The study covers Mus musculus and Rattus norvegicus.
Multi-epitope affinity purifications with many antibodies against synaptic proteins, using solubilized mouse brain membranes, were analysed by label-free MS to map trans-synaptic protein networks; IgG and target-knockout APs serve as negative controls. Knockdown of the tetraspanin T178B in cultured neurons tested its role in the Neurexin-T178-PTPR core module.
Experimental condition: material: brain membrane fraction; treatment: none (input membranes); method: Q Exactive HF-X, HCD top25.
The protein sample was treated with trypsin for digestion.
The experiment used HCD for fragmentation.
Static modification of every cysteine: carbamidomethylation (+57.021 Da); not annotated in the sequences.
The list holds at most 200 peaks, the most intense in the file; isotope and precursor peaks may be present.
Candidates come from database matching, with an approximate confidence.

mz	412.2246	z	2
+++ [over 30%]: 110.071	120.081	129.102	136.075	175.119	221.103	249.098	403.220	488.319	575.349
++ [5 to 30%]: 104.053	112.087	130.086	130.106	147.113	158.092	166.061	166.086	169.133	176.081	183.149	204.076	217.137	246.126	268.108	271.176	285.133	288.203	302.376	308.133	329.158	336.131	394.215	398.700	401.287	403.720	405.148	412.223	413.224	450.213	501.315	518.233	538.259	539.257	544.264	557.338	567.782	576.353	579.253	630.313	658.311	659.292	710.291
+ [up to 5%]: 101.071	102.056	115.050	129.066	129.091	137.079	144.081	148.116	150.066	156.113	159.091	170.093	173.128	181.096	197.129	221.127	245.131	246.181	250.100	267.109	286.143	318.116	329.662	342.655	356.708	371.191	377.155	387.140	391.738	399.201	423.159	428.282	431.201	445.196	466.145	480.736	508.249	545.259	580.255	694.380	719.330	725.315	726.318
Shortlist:
* (pyro)-QHSSILR [confident]
Molecular formula: C35H58N12O11; Error: -0.2 ppm; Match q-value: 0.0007; Measured neutral mass: 822.435 Da; Order taken from the database: none
Ion assignments: 575.349 y5, 221.103 a2, 249.098 b2, 175.119 y1, 110.071 imm. H, 403.220 p-H2O^2, 488.319 y4, 412.223 p^2, 288.203 y2, 336.131 b3, 405.148 b4-H2O, 576.353 y5 M+1, 403.720 p-H2O^2 M+1, 401.287 y3, 158.092 y1-NH3, 271.176 y2-NH3, 557.338 y5-H2O, 518.233 b5-H2O, 308.133 a3, 112.087 imm. R-NH3, 356.708 y6^2, 423.159 b4, 250.100 b2 M+1, 101.071 imm. Q, 318.116 b3-H2O